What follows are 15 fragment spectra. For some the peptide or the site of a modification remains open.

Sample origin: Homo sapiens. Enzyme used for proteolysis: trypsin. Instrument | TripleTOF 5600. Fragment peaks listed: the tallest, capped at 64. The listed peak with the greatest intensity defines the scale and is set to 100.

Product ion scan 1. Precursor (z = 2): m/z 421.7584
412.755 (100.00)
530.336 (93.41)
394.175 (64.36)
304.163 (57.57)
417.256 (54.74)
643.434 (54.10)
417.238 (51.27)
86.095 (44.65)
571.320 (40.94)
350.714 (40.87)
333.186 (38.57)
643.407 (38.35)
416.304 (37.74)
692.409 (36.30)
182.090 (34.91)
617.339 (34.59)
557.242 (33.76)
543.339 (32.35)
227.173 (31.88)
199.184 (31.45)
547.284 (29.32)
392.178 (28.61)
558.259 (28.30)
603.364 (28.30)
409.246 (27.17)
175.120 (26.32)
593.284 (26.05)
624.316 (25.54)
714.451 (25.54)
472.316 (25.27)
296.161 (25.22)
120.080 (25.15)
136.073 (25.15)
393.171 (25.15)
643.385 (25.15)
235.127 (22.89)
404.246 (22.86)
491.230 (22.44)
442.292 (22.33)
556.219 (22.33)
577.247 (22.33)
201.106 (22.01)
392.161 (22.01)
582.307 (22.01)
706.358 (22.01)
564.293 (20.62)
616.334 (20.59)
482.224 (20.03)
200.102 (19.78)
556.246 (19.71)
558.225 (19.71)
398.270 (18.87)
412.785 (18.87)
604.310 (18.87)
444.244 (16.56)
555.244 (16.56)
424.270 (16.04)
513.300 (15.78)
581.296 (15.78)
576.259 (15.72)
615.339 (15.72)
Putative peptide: QALLIER, probable
Monoisotopic mass: 841.5022 Da; Precursor mass error: +0.1 ppm; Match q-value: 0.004
Fragment assignments:
86.095  L/I immonium
175.120  y1
182.090  b2-H2O
200.102  b2
296.161  b3-NH3
304.163  y2
409.246  b4-NH3
412.755  precursor-H2O 2+
417.238  y3
513.300  y4-NH3
530.336  y4
643.407  y5
714.451  y6

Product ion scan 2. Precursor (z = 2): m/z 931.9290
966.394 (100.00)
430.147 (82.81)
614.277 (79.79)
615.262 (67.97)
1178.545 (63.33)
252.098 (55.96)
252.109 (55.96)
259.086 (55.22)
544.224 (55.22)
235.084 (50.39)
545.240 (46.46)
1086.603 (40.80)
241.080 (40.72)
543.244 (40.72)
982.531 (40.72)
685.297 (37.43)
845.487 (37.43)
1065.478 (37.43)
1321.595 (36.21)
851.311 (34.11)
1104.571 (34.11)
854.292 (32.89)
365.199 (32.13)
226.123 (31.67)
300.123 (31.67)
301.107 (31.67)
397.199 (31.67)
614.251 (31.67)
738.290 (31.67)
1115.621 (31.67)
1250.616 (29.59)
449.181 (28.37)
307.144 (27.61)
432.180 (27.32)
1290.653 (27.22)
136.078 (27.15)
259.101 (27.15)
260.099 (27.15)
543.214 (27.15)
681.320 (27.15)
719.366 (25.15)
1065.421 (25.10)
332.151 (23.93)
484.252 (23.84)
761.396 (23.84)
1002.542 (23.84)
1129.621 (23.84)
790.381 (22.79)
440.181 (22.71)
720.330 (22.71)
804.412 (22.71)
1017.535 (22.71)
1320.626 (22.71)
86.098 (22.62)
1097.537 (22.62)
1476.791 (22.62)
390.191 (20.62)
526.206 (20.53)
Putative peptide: [Acetyl]-SGNGNAAATAEENSPKM[Oxidation]R, uncertain
Fragment assignments:
543.214  b6
614.251  b7
1178.545  y10
1320.626  y12

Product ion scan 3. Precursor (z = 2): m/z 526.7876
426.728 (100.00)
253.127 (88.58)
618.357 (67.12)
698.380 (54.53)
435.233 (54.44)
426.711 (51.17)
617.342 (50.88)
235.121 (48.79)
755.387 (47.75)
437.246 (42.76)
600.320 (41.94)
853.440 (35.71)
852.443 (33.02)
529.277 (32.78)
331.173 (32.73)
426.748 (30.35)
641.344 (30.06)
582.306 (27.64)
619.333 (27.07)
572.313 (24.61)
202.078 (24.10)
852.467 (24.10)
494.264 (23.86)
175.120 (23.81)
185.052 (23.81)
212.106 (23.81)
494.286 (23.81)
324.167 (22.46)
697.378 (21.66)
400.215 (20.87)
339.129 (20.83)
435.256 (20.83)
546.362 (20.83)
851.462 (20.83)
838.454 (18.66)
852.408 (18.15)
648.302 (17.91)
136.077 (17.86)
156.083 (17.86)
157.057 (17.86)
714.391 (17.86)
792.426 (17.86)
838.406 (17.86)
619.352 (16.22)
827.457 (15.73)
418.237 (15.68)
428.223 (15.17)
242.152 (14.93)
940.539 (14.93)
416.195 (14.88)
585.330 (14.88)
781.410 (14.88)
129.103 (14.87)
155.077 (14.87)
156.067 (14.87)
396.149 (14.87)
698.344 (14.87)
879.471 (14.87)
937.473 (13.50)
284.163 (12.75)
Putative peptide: unknown

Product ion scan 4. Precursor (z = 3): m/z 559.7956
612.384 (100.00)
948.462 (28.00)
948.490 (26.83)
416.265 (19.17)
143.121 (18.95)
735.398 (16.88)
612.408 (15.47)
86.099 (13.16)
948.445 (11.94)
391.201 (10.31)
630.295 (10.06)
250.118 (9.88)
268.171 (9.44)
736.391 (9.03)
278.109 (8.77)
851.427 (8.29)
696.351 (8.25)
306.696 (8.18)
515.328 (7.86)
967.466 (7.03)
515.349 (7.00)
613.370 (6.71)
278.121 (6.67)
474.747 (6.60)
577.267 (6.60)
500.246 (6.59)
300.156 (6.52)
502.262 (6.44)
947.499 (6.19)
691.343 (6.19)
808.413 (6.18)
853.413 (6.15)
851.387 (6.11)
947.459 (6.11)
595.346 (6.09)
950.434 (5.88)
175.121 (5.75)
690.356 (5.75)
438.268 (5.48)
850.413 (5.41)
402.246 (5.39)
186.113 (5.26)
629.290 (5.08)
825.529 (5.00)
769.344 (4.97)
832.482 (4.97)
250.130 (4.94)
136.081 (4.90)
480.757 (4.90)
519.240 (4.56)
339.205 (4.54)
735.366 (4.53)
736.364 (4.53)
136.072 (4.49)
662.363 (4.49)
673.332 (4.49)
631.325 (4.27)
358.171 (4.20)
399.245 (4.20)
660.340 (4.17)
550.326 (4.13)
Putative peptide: not identified

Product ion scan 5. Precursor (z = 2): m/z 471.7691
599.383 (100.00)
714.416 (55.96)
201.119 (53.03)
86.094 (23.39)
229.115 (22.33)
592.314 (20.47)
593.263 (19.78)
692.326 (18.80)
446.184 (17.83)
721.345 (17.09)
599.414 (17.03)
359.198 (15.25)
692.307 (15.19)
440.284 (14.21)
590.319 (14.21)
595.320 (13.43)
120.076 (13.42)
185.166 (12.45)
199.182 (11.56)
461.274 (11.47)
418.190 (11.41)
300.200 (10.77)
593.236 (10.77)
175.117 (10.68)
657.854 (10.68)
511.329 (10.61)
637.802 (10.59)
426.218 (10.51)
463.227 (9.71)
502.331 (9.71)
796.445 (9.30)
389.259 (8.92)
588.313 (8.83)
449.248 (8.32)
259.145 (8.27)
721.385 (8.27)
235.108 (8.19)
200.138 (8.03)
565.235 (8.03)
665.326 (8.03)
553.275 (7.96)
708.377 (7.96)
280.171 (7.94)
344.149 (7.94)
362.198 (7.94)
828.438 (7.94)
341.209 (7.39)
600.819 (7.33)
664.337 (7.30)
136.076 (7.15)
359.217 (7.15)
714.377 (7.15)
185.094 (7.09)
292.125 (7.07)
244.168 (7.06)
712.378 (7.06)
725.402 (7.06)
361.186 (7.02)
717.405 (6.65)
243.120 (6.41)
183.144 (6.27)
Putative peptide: DIDPIITR, uncertain
Fragment assignments:
86.094  L/I immonium
175.117  y1
201.119  a2
229.115  b2
259.145  y2-NH3
300.200  y5 2+
344.149  b3
502.331  y4
599.383  y5
714.416  y6

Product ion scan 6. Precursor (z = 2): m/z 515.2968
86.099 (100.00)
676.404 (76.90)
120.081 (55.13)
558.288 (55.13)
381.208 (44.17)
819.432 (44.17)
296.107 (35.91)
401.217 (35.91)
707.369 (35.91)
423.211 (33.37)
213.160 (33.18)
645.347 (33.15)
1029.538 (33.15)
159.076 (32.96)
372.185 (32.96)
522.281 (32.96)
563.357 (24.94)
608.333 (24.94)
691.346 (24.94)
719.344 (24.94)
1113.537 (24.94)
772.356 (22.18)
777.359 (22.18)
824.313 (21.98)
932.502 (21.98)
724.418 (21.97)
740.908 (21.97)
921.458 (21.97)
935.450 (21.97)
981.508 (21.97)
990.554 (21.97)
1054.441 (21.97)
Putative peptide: no confident match

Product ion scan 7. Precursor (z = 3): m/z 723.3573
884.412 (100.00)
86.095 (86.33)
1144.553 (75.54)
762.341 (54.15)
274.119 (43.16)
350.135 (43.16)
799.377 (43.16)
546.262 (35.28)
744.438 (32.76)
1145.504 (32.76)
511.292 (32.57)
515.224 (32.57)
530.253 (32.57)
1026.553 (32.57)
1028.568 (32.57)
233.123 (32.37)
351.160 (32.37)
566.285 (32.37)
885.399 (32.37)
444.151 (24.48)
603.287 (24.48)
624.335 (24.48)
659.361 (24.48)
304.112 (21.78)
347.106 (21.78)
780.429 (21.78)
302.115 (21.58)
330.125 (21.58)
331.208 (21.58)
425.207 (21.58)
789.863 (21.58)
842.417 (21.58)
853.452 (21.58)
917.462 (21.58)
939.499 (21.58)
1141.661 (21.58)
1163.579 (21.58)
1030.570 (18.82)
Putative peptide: no confident match

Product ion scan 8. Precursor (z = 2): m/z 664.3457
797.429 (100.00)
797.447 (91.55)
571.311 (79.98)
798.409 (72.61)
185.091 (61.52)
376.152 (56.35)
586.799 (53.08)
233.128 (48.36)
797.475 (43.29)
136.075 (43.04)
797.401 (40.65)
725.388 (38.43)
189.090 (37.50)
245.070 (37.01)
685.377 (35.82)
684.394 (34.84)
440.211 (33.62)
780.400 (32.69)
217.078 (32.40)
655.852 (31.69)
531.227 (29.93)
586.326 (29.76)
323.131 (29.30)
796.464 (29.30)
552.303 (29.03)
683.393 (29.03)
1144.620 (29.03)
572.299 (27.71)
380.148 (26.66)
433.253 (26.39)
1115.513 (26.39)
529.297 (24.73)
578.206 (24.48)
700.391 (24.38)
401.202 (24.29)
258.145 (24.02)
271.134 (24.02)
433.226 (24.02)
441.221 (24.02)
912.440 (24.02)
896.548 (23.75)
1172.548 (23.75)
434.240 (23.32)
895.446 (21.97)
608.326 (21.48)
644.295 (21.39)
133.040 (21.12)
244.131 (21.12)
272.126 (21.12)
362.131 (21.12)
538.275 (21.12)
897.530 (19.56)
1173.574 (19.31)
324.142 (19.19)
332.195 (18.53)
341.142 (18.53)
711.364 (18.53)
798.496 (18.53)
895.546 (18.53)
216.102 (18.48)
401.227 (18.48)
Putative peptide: SEESIVPRPEGK, outside chance
Fragment assignments:
189.090  a2
217.078  b2
441.221  b8-NH3 2+
586.326  y5
683.393  y6
895.546  y8

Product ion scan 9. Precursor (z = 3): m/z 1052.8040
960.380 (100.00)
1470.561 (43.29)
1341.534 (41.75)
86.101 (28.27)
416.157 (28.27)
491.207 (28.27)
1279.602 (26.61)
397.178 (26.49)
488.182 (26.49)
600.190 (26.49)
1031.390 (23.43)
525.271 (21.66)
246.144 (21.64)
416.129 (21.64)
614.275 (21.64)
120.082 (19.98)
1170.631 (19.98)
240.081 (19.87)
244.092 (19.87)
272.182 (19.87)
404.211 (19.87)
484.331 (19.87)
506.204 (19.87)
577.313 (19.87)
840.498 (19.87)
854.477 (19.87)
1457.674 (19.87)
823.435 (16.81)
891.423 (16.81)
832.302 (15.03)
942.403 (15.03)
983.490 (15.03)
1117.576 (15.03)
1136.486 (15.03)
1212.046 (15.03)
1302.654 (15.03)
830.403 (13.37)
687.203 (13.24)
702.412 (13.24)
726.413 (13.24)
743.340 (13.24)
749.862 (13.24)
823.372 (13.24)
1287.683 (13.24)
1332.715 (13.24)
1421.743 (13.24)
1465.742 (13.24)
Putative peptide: none found

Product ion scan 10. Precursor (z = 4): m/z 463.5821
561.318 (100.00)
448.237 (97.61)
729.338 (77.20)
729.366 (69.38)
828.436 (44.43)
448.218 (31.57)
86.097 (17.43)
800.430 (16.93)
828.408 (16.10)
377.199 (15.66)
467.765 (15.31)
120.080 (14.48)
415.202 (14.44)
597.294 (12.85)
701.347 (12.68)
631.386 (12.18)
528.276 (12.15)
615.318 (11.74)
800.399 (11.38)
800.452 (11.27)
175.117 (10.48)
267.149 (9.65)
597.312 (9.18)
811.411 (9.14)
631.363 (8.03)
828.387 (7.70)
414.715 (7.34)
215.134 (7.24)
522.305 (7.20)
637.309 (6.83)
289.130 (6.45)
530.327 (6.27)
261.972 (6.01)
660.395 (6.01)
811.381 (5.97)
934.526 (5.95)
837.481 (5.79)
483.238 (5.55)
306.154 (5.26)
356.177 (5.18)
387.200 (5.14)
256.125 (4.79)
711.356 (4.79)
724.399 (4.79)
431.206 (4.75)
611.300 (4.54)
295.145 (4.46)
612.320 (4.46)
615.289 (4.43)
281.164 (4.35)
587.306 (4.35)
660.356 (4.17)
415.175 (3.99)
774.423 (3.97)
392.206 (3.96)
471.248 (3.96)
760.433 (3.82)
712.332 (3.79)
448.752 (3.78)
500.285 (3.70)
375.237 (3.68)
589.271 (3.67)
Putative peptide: unknown

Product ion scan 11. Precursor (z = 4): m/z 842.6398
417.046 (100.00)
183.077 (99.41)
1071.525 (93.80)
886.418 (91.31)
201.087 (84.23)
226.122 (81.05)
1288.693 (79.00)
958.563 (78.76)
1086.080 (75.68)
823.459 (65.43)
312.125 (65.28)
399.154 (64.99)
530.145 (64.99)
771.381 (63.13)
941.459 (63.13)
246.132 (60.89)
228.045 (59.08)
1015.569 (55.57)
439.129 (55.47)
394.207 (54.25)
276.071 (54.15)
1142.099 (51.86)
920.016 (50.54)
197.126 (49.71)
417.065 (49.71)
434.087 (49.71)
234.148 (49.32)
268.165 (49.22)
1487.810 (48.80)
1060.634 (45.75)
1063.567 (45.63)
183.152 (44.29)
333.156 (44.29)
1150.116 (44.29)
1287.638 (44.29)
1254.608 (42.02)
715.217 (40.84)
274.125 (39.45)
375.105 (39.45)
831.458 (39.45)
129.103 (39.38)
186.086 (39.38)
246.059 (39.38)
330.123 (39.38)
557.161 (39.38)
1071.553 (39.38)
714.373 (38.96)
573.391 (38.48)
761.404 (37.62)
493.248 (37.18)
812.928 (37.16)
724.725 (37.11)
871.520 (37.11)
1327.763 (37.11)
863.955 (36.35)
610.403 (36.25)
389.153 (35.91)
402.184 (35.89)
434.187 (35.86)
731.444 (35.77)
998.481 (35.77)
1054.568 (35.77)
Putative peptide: not identified

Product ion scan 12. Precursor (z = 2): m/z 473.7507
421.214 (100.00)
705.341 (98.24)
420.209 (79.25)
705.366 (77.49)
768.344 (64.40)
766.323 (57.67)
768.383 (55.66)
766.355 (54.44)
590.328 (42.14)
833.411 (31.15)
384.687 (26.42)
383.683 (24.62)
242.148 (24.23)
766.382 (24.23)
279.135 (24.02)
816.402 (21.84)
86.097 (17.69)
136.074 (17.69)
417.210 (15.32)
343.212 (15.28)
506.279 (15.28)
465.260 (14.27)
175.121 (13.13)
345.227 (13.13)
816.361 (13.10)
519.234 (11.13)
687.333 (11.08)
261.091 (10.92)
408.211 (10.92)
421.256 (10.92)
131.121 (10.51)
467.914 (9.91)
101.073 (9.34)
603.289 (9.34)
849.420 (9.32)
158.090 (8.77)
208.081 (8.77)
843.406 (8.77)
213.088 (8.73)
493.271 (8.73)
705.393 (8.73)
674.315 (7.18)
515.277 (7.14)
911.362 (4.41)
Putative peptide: no confident match

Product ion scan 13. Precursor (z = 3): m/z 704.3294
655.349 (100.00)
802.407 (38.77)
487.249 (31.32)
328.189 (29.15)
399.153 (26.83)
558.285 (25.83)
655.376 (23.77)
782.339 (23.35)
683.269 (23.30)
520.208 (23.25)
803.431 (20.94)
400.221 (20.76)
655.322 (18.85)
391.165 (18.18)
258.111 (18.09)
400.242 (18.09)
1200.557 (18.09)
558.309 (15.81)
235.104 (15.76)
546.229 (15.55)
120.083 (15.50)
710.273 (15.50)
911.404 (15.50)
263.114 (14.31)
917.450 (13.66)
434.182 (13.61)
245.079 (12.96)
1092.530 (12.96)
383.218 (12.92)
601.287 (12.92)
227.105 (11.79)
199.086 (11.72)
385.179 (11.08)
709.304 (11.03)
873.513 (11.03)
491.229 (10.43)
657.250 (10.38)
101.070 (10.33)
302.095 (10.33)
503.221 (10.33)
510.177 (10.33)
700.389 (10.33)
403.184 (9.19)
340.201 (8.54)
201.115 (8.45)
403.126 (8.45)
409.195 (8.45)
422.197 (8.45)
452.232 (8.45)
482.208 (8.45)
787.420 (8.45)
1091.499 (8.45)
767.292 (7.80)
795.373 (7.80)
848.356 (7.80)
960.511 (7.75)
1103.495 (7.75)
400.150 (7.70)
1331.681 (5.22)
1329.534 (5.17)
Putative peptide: no peptide assigned

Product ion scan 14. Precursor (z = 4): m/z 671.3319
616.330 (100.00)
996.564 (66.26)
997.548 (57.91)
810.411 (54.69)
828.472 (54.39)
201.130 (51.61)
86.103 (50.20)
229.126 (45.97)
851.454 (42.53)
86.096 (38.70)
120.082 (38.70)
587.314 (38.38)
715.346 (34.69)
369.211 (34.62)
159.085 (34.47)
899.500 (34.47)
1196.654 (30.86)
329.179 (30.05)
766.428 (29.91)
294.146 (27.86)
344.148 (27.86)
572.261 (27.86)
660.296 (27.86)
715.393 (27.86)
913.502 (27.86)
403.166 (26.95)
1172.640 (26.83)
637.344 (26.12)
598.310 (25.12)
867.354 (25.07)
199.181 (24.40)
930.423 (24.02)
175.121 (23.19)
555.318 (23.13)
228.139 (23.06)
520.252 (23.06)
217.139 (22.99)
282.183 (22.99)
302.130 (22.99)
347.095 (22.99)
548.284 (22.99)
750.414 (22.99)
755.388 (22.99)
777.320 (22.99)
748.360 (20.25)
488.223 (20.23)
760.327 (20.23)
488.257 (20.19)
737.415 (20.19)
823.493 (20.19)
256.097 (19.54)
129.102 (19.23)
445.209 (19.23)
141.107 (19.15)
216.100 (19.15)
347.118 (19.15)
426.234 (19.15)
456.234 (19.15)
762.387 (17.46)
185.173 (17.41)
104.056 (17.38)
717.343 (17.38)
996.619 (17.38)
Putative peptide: DAC[Carbamidomethyl]FTSLMNTLMTSLPALVQQQGR, probable
Monoisotopic mass: 2681.2975 Da; Precursor mass error: +0.4 ppm; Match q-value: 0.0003
Fragment assignments:
86.096  L/I immonium
120.082  F immonium
175.121  y1
282.183  int(LPA)
329.179  int(NTL)
347.095  b3
369.211  int(SLPA)
488.257  y4
555.318  y10 2+
715.393  y6
777.320  b7-H2O
828.472  y7
899.500  y8
996.564  y9
1196.654  y11

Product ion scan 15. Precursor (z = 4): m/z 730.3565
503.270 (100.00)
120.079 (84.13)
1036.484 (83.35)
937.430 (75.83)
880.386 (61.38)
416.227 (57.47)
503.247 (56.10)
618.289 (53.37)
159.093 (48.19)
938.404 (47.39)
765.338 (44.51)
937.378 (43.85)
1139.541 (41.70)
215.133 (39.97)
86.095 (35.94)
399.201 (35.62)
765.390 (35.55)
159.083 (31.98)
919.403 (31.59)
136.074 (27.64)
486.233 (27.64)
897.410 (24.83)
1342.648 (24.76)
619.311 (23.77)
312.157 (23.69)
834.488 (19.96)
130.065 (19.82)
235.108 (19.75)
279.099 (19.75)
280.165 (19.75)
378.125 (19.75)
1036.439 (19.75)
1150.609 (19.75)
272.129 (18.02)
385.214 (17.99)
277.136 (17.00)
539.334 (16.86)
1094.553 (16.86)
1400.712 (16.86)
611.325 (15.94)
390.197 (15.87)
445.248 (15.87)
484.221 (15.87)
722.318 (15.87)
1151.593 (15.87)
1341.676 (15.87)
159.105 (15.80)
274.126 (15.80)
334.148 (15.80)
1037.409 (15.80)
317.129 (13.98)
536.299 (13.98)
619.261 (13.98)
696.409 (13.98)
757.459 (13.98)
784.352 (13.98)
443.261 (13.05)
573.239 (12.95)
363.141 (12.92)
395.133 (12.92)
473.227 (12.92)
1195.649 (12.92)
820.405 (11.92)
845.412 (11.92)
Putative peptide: EIYDDSFIRPVTFWIVGDFDSPSGR, probable
Monoisotopic mass: 2917.3923 Da; Precursor mass error: +1.6 ppm; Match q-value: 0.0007
Fragment assignments:
86.095  L/I immonium
120.079  F immonium
136.074  Y immonium
159.093  W immonium
399.201  y4-NH3
416.227  y4
445.248  int(PVTF)
486.233  y5-NH3
618.289  y6
880.386  y8
919.403  y9-H2O
1036.484  y10
1139.541  b9